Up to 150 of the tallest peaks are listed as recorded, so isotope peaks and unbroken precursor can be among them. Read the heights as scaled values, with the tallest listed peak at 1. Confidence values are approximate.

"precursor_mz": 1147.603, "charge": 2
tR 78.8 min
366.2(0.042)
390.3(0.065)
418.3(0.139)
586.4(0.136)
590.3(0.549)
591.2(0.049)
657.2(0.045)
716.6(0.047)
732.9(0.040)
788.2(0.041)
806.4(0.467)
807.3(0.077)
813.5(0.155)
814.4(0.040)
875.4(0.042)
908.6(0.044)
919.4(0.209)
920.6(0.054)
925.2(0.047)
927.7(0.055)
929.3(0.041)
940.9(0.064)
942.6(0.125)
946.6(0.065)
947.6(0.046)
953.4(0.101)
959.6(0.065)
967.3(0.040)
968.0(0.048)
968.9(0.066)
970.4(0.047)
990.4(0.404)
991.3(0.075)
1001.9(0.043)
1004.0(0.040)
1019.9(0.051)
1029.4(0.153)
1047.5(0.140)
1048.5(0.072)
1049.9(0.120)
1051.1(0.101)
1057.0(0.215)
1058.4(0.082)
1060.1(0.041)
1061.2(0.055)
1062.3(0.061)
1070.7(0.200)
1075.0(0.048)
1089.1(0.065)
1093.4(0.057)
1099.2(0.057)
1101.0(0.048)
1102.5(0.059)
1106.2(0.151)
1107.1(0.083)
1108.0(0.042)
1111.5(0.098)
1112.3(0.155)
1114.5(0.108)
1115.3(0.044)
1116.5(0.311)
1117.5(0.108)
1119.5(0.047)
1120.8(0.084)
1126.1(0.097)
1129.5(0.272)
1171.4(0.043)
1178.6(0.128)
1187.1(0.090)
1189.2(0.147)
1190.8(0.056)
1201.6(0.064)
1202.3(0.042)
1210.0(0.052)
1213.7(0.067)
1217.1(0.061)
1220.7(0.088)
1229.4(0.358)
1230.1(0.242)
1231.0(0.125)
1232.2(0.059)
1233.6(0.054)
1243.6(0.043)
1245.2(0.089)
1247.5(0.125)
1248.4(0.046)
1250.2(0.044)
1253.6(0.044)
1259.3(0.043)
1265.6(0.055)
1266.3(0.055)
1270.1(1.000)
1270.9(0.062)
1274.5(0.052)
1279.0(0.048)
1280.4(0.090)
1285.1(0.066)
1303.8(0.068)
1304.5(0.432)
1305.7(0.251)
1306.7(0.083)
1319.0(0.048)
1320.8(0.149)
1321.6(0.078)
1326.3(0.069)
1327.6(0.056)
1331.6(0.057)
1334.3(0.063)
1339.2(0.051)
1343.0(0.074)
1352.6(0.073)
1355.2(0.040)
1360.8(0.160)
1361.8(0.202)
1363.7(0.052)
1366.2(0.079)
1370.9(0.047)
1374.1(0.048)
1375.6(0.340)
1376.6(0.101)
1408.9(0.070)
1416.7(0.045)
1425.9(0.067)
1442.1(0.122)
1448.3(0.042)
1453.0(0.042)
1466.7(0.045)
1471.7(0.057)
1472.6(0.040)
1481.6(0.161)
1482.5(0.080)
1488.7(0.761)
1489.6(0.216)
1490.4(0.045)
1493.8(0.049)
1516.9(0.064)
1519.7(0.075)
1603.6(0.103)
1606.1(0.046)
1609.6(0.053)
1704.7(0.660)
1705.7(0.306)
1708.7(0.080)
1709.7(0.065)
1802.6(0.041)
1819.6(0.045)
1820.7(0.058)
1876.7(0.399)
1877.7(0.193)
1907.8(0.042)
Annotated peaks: 586.4 is y5 | 813.5 is y7 +QV | 942.6 is y8 +E | 1116.5 is y10 +SS | 1247.5 is y11 +M | 1304.5 is y12 +G | 1375.6 is y13 +A | 1488.7 is y14 +L | 1603.6 is y15 +D | 1704.7 is y16 +T | 1876.7 is y18 +GD | 418.3 is b1 +[TMTpro]-I | 590.3 is b3 +GD | 806.4 is b5 +TD | 919.4 is b6 +L | 990.4 is b7 +A | 1047.5 is b8 +G | 1178.6 is b9 +M | 1265.6 is b10 +S | 1352.6 is b11 +S | 1481.6 is b12 +E | 1708.7 is b14 +QV | 1907.8 is b16 +AQ | 1471.7 is y14-NH3 | 788.2 is b5-H2O | 1029.4 is y9 or b8-H2O | 591.2 is b3 13C | 807.3 is b5 13C | 814.4 is y7 13C | 920.6 is b6 13C | 991.3 is b7 13C | 1048.5 is b8 13C | 1117.5 is y10 13C | 1248.4 is y11 13C | 1305.7 is y12 13C | 1376.6 is y13 13C | 1472.6 is y14-NH3 13C | 1482.5 is b12 13C | 1489.6 is y14 13C | 1705.7 is y16 13C | 1709.7 is b14 13C | 1877.7 is y18 13C
Matches:
* [TMTpro]-IGDTDLAGMSSEQVAQVLR (confidence 99%)
Mods: a TMTpro tag on the N-terminus; Formula: C90[13C]7H165N25[15N]2O34S; Explained intensity: 47%; Cleavages seen: 13 of 18; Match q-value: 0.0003; Organism: Homo sapiens; Neutral mass: 2293.191 Da; Order not shown by the fragments: G2-D3, Q13-V14, A15-Q16, V17-R19

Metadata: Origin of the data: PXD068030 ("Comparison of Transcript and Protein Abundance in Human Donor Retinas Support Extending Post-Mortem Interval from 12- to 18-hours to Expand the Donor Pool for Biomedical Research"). Sample organism: Homo sapiens. Experimental condition: material: retina (macular punch inferior to fovea); mixed in multiplex: post-mortem interval 12 h and 18 h, 7 donors; fraction: high pH fraction 25% acetonitrile. Digestion: trypsin. The peptide ions were fragmented by CID; the mass spectrometer was Orbitrap Eclipse. The fragment scans are low resolution (about ±0.5 m/z).